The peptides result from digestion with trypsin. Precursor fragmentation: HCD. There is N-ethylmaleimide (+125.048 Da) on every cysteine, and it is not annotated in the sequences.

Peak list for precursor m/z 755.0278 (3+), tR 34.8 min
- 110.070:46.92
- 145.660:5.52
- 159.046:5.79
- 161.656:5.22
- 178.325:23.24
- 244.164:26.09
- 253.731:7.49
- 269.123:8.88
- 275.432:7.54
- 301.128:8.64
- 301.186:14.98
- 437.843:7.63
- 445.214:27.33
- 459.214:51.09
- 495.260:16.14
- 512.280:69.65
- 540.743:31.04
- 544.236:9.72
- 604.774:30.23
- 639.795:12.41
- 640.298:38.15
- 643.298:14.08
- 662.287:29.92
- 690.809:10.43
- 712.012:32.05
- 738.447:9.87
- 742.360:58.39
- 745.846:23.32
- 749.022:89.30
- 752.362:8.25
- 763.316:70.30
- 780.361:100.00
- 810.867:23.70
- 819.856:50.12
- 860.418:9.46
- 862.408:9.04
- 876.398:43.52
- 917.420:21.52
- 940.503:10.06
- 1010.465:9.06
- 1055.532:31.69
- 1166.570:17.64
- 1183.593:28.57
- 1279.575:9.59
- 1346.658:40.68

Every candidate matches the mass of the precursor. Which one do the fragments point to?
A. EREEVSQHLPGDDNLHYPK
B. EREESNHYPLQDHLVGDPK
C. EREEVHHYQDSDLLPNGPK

Candidate C. b and y ion matches: 5 for A, 4 for B and 22 for C.

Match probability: 99%
Identified fragments:
110.070  Imm-H
244.164  y2
269.123  b2-NH3
301.128  internal-HY
301.186  y3
459.214  b7++
495.260  y5-NH3
512.280  y5
540.743  b8++
544.236  b4
604.774  b9++
643.298  b5
662.287  b10++
712.012  y18+++
738.447  y7
742.360  y13++
749.022  prec-H2O+++
752.362  a6
763.316  b12++
780.361  b6
819.856  b13++
860.418  y15++
876.398  b14++
917.420  b7
940.503  y9
1010.465  b17++
1055.532  y10
1166.570  y11-NH3
1183.593  y11
1346.658  y12